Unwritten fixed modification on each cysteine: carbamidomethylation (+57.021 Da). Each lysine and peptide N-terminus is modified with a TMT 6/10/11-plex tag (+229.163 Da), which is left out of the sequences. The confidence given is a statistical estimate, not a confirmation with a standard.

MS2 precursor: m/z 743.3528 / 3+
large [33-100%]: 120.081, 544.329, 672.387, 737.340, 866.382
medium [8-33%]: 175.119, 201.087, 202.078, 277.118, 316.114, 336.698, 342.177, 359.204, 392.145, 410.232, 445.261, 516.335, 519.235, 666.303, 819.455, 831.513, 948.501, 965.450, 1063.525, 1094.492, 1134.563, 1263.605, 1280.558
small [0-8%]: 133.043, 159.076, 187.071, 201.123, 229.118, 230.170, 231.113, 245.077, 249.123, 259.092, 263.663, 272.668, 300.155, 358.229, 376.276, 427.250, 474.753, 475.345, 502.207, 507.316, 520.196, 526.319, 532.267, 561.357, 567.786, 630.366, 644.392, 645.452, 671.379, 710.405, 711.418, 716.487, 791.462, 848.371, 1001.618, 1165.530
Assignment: GASVQFEDAEVEAFCPSR (prob. 99%)
Calculated mass: 2227.0418 Da
Intensity explained: 85%
Backbone bonds with an ion: 15 of 17
Precursor neutral mass: 2227.037 Da
Residues whose order the peaks leave open: G1-A2, P16-S17
What each peak is: Imm-F 120.081, Imm-C(cam) 133.043, int. AS 159.076, y1 175.119, int. DA 187.071, int. AE 201.087, int. EV-CO 201.123, int. EV 229.118, cleaved tag 230.170, int. ED 245.077, int. FE-CO 249.123, int. FE 277.118, int. AEV 300.155, int. EDA 316.114, y3-NH3 342.177, b2 358.229, y3 359.204, int. FED 392.145, b3-H2O 427.250, b3 445.261, y4-NH3 502.207, a4 516.335, y4 519.235, b4-H2O 526.319, b4 544.329, a5 644.392, y5 666.303, b5 672.387, y6 737.340, a6 791.462, b6 819.455, y7-H2O 848.371, y7 866.382, b7 948.501, y8 965.450, b8 1063.525, y9 1094.492, b9 1134.563, y10 1165.530, b10 1263.605, y11 1280.558

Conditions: Sampled organism(s): Chryseobacterium sp. P567. Sample conditions: strain: WX1; material: cells; time: 24 h; medium: doxycycline degradation medium. The enzyme used for digestion was trypsin. Mass spectrometer: Orbitrap Exploris 480. Fragmentation method: HCD.